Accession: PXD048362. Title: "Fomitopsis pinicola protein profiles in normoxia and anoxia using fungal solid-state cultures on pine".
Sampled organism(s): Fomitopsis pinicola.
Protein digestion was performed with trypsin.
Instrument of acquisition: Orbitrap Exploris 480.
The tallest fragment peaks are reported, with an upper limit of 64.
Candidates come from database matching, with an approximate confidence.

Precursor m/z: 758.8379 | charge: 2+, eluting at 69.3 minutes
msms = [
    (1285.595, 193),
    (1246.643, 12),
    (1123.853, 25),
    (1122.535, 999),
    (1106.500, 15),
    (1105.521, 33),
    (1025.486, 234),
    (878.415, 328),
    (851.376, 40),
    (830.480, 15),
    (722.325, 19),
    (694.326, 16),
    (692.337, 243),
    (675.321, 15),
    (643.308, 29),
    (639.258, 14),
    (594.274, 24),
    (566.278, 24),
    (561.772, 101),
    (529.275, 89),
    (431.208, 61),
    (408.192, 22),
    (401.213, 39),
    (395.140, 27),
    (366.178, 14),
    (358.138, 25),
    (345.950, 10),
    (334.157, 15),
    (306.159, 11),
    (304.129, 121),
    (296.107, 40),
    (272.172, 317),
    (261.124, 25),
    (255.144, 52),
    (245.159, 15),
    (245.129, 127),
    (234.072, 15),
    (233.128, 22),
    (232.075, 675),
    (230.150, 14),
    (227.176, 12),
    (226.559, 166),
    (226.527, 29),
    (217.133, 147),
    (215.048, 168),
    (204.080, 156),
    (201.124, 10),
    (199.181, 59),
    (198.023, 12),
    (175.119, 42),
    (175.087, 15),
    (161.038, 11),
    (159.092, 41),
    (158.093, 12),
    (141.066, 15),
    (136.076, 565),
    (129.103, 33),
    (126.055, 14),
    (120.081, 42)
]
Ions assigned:
120.081: immonium F
136.076: immonium Y
158.093: y1-NH3
159.092: immonium W
175.119: y1
204.080: a2
217.133: internal-PF-CO
232.075: b2
233.128: internal-YP-CO
245.129: internal-PF
255.144: y2-NH3
261.124: internal-YP
272.172: y2
306.159: internal-FW-CO
334.157: internal-FW
395.140: b3
401.213: y3
408.192: internal-YPF
431.208: internal-PFW
529.275: y4
561.772: y8++
594.274: internal-YPFW
639.258: b5
643.308: y9++
692.337: y5
722.325: internal-PFWYQ
851.376: internal-PFWYQE
878.415: y6
1025.486: y7
1105.521: y8-NH3
1122.535: y8
1285.595: y9
Match: AC[Carbamidomethyl]YPFWYQEPR - 99%
Mods: carbamidomethylation on C2
Chemical formula: C72H93N17O18S
Monoisotopic mass: 1515.6605 Da
Protein match: Pyruvate kinase (FOMPIDRAFT_87594, S8EID1)
Residues: 462-472
Order taken from the database: A1-C2